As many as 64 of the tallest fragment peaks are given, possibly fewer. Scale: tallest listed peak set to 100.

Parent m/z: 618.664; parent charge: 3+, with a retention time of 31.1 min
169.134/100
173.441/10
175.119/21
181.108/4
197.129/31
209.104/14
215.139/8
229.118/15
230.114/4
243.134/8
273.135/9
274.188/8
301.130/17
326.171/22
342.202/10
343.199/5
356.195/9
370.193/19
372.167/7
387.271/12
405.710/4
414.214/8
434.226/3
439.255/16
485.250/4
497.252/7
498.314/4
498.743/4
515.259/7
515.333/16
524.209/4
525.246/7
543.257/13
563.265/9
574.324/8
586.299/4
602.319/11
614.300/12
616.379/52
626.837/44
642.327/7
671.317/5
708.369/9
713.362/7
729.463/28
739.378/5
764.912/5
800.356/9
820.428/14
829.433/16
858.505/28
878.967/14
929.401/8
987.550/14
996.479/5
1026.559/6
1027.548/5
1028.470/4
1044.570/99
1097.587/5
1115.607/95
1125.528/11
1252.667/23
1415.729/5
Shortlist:
1. PVELYHAGEEITQLVR, secure, 99%
Modified residues: none
Elemental formula: C83H132N22O26
Theoretical neutral mass: 1852.9683 Da
Share of listed intensity explained: 89%
Backbone bonds with an ion: 15 of 15
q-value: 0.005
Protein's organism: Clostridioides difficile
Peptide ends: one end was not made by the enzyme
Order not fixed by the main ion series: none
Identified fragments: {"a2": 169.134, "y1": 175.119, "int. HA-CO": 181.108, "b2": 197.129, "int. HA": 209.104, "int. IT": 215.139, "int. VE": 229.118, "int. TQ": 230.114, "int. EL": 243.134, "int. YH-CO": 273.135, "y2": 274.188, "int. YH": 301.130, "b3": 326.171, "int. VEL": 342.202, "int. ITQ": 343.199, "b6^2": 370.193, "int. YHA": 372.167, "y3": 387.271, "b7^2": 405.710, "int. LYH": 414.214, "b8^2": 434.226, "b4": 439.255, "int. LYHA": 485.250, "b9^2": 498.743, "y4": 515.333, "int. ELYH": 543.257, "b10^2": 563.265, "a5": 574.324, "b5": 602.319, "y5": 616.379, "y11^2": 626.837, "y12^2": 708.369, "y6": 729.463, "b6": 739.378, "y13^2": 764.912, "y14-H2O^2": 820.428, "y14^2": 829.433, "y7": 858.505, "y15^2": 878.967, "y8": 987.550, "b9": 996.479, "y9-H2O": 1026.559, "y9-NH3": 1027.548, "y9": 1044.570, "y10-H2O": 1097.587, "y10": 1115.607, "b10": 1125.528, "y11": 1252.667, "y12": 1415.729}

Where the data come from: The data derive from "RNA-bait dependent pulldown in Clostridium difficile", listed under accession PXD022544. The biological material was derived from Clostridioides difficile 630. Conditions of this sample: strain: 630; material: cell lysate; extract: RNA-bait pull-down eluate (streptavidin beads). Proteolysis was carried out with trypsin. Fragmentation was carried out by HCD, with Orbitrap Fusion as the instrument.